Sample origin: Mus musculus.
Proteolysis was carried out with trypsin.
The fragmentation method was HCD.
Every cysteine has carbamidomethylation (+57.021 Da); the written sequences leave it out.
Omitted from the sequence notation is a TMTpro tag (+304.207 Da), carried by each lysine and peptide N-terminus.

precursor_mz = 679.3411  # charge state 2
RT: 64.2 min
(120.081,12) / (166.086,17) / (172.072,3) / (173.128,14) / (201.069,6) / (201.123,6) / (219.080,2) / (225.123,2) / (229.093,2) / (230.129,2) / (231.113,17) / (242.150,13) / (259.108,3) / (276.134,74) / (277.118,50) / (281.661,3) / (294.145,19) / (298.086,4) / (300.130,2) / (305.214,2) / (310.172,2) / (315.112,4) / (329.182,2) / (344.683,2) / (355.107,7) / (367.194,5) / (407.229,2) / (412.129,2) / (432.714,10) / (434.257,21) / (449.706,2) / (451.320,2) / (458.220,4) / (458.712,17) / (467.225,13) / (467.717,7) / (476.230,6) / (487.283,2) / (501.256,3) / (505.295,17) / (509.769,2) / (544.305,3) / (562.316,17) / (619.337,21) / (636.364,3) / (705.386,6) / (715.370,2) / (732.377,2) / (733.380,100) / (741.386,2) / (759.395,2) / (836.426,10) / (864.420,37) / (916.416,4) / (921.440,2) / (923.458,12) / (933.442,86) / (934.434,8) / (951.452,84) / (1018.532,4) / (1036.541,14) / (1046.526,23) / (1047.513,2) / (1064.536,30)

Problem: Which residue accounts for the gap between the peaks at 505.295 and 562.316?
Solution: The residue matching the gap of 57.021 is glycine (G), residue mass 57.021.

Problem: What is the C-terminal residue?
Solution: Phenylalanine, i.e. F.

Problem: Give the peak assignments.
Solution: y1 at 166.086, y2 at 294.145, y3 at 407.229, b1 at 434.257, b2 at 505.295, b3 at 562.316, b4 at 619.337, b5 at 733.380, b6 at 864.420, b7 at 951.452, b8 at 1064.536, y2-H2O at 276.134, y2-NH3 at 277.118, b2-H2O at 487.283, b3-H2O at 544.305, b5-H2O at 715.370, b7-H2O at 933.442, b7-NH3 at 934.434, b8-H2O at 1046.526, b8-NH3 at 1047.513, a5 at 705.386, a6 at 836.426, a7 at 923.458, a8 at 1036.541, int. GN at 172.072, int. SI-CO at 173.128, int. MS-H2O at 201.069, int. SI at 201.123, int. MS at 219.080, int. GGN at 229.093, int. IQ at 242.150, int. AGGN at 300.130, int. SIQ at 329.182, imm(F) at 120.081, tag ion at 305.214

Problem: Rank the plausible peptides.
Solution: EAGGNMSIQF
Confidence: 0.99

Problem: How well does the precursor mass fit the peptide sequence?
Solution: Error +0.6 ppm vs. calculated m/z 679.3407.

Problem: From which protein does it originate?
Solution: Propionyl-CoA carboxylase alpha chain, mitochondrial (Pcca, Q91ZA3), residues 616 to 625.